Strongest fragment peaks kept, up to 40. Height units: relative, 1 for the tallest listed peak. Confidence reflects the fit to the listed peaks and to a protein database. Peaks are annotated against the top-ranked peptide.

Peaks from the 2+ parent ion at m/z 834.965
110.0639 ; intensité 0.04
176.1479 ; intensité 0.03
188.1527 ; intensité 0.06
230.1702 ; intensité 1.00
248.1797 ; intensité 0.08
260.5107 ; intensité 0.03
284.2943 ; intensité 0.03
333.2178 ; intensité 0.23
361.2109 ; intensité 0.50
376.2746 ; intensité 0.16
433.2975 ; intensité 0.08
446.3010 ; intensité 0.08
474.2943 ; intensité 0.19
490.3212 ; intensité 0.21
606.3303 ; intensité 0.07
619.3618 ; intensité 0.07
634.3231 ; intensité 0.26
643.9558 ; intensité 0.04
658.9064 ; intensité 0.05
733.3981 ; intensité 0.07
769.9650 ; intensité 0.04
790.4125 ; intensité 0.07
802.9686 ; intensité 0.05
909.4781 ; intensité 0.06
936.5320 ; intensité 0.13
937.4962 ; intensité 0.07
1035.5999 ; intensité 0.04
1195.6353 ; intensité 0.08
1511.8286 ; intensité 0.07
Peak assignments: y1 +K[TMT6plex] = 376.2746, y2 +G = 433.2975, y3 +G = 490.3212, y4 +E = 619.3618, y7 +GFL = 936.5320, y8 +V = 1035.5999, y9 +C[Carbamidomethyl] = 1195.6353, b1 +[TMT6plex]-M = 361.2109, b2 +I = 474.2943, b3 +C[Carbamidomethyl] = 634.3231, b4 +V = 733.3981, b5 +G = 790.4125, b6 +F = 937.4962, a1 = 333.2178, a2 = 446.3010, a3 = 606.3303, intact tag = 230.1702
Peptide: [TMT6plex]-MIC[Carbamidomethyl]VGFLEGGK[TMT6plex]
Match confidence: 99%
Not ruled out: none close
Mods: a TMT 6/10/11-plex tag on the N-terminus, carbamidomethylation on C3 and a TMT 6/10/11-plex tag on K11
Theoretical neutral mass: 1667.9145 Da
Cleavages seen: 10 of 10
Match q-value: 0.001
Organism: Sus scrofa
Neutral mass: 1667.915 Da

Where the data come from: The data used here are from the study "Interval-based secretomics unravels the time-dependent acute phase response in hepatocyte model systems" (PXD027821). The origin of the sample is Homo sapiens. Digestion of the proteins employed trypsin. Instrument | Q Exactive.